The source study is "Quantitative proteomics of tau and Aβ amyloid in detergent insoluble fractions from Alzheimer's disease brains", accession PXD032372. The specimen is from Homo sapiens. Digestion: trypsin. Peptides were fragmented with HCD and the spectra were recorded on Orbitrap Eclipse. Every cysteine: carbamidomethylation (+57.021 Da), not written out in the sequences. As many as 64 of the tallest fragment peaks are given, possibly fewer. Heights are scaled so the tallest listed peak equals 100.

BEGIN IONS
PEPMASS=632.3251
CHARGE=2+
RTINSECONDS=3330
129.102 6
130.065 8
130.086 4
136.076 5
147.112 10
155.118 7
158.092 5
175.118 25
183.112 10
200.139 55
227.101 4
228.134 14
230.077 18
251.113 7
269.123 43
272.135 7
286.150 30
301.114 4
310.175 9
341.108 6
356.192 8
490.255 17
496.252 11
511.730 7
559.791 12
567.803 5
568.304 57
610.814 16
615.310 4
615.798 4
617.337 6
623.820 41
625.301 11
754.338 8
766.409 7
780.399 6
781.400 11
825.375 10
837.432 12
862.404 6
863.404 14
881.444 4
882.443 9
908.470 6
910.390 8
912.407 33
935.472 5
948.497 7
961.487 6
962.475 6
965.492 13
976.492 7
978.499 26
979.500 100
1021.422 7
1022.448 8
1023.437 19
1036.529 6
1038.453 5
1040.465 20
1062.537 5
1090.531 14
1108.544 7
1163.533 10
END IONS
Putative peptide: KAAEFNSNLNR
Conf.: 90%
PTMs: none
Chemical formula: C53H86N18O18
Calculated mass: 1262.6367 Da
Precursor error: -0.9 ppm
Matched intensity: 17%
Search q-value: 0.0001
Neutral mass: 1262.636 Da
Peak identities: b2 200.139, prec-NH3 2+ 623.820, y1 175.118, b2-NH3 183.112, y2-NH3 272.135, b8 862.404, y1-NH3 158.092
Apparently also in the isolation window: DNAGAATEEFIK (2+, m/z 633.30): y1 147.112, b2 230.077, b3 301.114, y7 837.432, y8 908.470, y9 965.492, y10 1036.529